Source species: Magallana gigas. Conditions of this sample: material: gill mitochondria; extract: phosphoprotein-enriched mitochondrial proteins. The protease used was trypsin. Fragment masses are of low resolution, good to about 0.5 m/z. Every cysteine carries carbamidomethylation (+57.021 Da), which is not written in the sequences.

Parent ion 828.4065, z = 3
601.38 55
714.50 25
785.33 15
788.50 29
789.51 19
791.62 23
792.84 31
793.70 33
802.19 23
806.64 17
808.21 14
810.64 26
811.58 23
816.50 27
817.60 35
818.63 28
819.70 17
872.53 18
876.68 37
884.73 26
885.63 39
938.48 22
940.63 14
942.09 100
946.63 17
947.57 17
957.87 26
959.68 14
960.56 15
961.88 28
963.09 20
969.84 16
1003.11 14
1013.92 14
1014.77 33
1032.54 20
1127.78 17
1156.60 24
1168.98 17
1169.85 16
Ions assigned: 601.38 (y5), 714.50 (y6), 791.62 (y14^2+), 806.64 (b14^2+), 872.53 (y8), 876.68 (b16-H2O^2+), 885.63 (b16^2+), 942.09 (b17^2+), 959.68 (b9), 1032.54 (y9)
Peptide: MLTDQSLLGYLSECSALPDEIK, probable
Modified residues: only the fixed ones | Molecular formula: C107H175N25O38S2 | Monoisotopic mass: 2482.1971 Da | Mass error: +0.2 ppm | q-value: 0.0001